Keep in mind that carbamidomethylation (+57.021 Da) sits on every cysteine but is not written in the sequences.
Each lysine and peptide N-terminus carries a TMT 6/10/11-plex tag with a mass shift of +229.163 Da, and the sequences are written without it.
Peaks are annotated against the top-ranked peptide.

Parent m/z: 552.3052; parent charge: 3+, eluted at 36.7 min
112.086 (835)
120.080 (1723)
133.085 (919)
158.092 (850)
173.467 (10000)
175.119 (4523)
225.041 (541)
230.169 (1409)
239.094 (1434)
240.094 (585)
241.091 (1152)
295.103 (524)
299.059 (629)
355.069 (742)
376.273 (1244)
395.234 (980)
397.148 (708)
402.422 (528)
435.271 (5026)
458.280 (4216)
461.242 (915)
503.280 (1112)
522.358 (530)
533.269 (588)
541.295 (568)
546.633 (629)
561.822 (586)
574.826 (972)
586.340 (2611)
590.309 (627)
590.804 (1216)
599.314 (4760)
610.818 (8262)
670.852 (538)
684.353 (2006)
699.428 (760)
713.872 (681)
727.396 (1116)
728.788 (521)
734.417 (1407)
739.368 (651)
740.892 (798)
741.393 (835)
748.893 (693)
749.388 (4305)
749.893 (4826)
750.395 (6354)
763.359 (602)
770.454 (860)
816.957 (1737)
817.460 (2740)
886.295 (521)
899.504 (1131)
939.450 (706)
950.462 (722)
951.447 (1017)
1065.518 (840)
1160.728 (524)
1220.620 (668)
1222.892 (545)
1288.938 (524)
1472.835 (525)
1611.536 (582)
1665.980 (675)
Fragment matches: y1 (175.119), y3 (435.271), y6 (734.417), y10^2 (599.314), b2 (458.280), b3 (586.340), b4 (699.428), b5 (770.454), b9 (1220.620), y1-NH3 (158.092), y4-NH3 (533.269), y8-NH3 (939.450), y10-H2O^2 (590.309), y10-NH3^2 (590.804), immonium R-NH3 (112.086), immonium F (120.080), intact tag (230.169)
Best hit: LDQLAELADFLR, carrying a sodium ion in place of a proton (+21.982 Da) at an undetermined site - 90%
Precursor neutral mass: 1653.894 Da

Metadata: Organism(s): Thermochaetoides thermophila. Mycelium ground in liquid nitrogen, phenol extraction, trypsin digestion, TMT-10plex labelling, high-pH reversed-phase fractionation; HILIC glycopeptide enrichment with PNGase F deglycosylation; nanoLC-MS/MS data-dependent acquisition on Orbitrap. The sample: strain: CGMCC 3.17990; material: mycelium; medium: CCM medium; time: 3 days growth; temperature: 30, 50 and 55 °C mixed in one TMT set; fraction: 11. For digestion, trypsin was used. Measured on Q Exactive Plus (HCD).